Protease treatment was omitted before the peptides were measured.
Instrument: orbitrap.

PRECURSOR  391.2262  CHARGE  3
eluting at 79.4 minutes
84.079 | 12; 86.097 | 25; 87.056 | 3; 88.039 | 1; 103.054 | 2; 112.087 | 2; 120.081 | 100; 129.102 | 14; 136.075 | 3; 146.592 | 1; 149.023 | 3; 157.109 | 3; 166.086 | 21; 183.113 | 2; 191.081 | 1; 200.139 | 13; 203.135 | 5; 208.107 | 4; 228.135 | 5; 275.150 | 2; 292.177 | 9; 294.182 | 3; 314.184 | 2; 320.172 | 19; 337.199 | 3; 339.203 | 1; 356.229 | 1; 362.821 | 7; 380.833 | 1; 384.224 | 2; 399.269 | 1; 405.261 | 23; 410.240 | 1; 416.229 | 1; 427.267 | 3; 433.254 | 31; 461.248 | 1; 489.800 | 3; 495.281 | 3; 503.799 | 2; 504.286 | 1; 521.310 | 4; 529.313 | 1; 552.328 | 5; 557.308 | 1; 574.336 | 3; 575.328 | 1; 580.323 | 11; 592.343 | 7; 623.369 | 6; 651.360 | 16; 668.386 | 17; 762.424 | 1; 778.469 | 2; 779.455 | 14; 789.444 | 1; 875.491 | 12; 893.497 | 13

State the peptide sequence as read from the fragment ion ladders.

The precursor is at m/z 391.2262, its charge is 3+, and its neutral mass is 1170.657 Da.

From a start of water plus a proton (19.018), the y ions read from the C-terminal end:
y1 166.086: +147.068 = F
y 521.310: +355.224 = a gap of unknown composition
y 592.343: +71.033 = A
Gap from the last y ion to MH+: 579.32 = a gap of unknown composition

b series from the N-terminal end, starting value H+ (1.007):
b2 320.172: +319.165 = a gap that could be R + Y
b3 433.254: +113.082 = L/I
b4 580.323: +147.069 = F
b5 651.360: +71.037 = A
b6 779.455: +128.095 = K
b7 893.497: +114.042 = N
What remains between the final b ion and the whole peptide (MH+, less water)? 260.16 = a gap that could be F + L/I

Given the precursor mass, the b ion at 893.497 and the y ion at 166.086 break bonds that are 113.09 apart: L/I

From these steps alone: {319.165}LFAKNLF. Any L could be I.

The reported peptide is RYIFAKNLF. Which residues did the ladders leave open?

- RY: calculated 319.164, observed 319.165
Its calculated mass is 1170.655 Da, and the precursor gives 1170.657.

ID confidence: 99%
Identified fragments:
84.079: immonium K-NH3
86.097: immonium L/I
87.056: immonium N
112.087: immonium R-NH3
120.081: immonium F
136.075: immonium Y
166.086: y1
200.139: AK internal
228.135: NL internal
292.177: a2
314.184: AKN internal
320.172: b2
356.229: KNL internal
405.261: a3
416.229: b3-NH3
427.267: AKNL internal
433.254: b3
461.248: FAKN internal
495.281: b8-NH3²⁺
503.799: b8²⁺
504.286: y4-NH3
521.310: y4
552.328: a4
580.323: b4
592.343: y5
623.369: a5
651.360: b5
762.424: b6-NH3
779.455: b6
875.491: b7-H2O
893.497: b7